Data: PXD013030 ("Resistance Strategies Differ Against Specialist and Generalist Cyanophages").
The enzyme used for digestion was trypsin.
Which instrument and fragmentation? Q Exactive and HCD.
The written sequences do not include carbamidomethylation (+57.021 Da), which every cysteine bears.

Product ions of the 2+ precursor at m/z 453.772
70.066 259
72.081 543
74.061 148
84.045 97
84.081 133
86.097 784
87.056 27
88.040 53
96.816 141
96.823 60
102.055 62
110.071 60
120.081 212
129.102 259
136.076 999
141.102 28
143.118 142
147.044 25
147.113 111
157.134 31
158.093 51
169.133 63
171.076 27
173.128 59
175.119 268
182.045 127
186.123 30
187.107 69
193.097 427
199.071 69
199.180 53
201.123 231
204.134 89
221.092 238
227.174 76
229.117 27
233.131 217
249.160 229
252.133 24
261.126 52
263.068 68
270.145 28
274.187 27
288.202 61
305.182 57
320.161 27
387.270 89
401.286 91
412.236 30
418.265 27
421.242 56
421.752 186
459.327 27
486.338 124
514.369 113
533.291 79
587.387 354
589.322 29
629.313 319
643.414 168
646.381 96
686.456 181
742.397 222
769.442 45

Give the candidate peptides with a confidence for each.
GYVTVLVR
P(correct): 99%

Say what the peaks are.
175.119: y1, 274.187: y2, 387.270: y3, 486.338: y4, 587.387: y5, 686.456: y6, 221.092: b2, 320.161: b3, 158.093: y1-17, 193.097: a2, 173.128: internal-VT-28, 201.123: internal-VT, 72.081: immonium V, 74.061: immonium T, 86.097: immonium L/I, 136.076: immonium Y

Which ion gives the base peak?
The m/z 136.076 peak is immonium Y, meaning the immonium ion of tyrosine.

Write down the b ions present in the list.
b2 and b3.